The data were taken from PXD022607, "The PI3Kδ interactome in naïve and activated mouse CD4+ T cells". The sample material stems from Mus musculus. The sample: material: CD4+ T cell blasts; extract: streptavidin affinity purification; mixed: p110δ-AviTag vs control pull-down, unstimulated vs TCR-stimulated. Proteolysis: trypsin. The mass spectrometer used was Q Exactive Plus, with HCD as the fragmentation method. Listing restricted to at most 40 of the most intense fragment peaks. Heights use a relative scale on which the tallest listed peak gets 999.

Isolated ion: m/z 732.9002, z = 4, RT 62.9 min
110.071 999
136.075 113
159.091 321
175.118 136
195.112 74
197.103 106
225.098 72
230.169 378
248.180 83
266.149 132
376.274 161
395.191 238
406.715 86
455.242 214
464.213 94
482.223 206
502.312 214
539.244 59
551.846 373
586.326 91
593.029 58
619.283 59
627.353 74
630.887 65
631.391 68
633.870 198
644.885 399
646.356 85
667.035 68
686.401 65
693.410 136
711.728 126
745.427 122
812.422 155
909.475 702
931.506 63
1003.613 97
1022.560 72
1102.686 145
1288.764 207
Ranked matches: {"[+229.1629]-K[+229.1629]ISSEVWPPAESHLPPESQPVR": 0.90}
Theoretical neutral mass: 2927.5911 Da
Mass error: -6.6 ppm
Intensity explained: 80%
Bonds covered: 9 of 21
From protein: Hematopoietic lineage cell-specific protein (Hcls1, P49710)
Residues: 297-318
Protein's organism: Mus musculus
Annotated peaks: 110.071 imm(H); 159.091 imm(W); 175.118 y1; 195.112 internal PP; 197.103 internal SH-CO; 225.098 internal SH; 230.169 tag ion; 266.149 internal PPA; 395.191 internal PPAE; 406.715 y7(2+); 455.242 y8(2+); 482.223 internal PPAES; 502.312 b5(2+); 539.244 internal PPESQ; 551.846 b6(2+); 586.326 y5; 619.283 internal PPAESH; 644.885 b7(2+); 693.410 b8(2+); 812.422 y7; 909.475 y8; 1003.613 b5; 1022.560 y9; 1102.686 b6; 1288.764 b7